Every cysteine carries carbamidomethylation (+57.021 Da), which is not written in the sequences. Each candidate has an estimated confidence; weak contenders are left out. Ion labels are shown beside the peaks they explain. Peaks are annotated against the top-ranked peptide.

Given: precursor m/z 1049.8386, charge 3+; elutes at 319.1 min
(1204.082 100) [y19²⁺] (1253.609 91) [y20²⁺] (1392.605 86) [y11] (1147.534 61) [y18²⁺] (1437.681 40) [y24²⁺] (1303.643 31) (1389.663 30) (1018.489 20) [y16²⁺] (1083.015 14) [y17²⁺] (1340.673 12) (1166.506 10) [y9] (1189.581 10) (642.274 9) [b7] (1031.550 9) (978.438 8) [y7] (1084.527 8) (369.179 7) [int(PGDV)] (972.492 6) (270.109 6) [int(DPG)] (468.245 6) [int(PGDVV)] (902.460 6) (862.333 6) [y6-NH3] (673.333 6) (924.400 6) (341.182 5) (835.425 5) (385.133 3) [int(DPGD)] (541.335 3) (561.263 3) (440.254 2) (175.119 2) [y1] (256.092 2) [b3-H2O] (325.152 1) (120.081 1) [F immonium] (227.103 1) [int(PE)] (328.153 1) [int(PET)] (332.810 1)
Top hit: GTDPGDVVIEELFNRIPETSVW[Dioxidation]NENER
Confidence in the match: 35%

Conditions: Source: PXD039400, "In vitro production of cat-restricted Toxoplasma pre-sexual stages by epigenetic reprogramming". Species listed for the study: Homo sapiens and Toxoplasma gondii RH. Cleaved with trypsin. The mass spectrometer was Q Exactive HF.